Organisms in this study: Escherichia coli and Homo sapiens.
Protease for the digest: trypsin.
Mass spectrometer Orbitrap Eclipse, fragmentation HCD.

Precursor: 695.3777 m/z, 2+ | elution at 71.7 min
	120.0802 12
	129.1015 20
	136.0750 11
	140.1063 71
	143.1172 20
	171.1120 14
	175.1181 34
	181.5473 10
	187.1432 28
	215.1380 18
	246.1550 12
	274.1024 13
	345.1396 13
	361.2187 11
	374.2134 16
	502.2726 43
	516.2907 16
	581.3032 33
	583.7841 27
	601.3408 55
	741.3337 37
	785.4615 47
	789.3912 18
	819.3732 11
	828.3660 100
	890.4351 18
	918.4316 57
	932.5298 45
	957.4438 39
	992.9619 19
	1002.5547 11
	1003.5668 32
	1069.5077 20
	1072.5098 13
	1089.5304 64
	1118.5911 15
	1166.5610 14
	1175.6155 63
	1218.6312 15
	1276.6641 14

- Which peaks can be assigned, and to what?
  immonium F = 120.0802, y1 = 175.1181, a2 = 187.1432, b2 = 215.1380, y2 = 246.1550, internal TGD = 274.1024, internal TGDA = 345.1396, y3 = 374.2134, y4 = 502.2726, y5 = 601.3408, y6 = 785.4615, y7 = 932.5298, y8 = 1003.5668, y9 = 1118.5911, y10 = 1175.6155, y11 = 1276.6641

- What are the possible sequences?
  - ITGDAFK[Propionyl]VQQAR: highly likely

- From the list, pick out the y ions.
  y1, y2, y3, y4, y5, y6, y7, y8, y9, y10 and y11.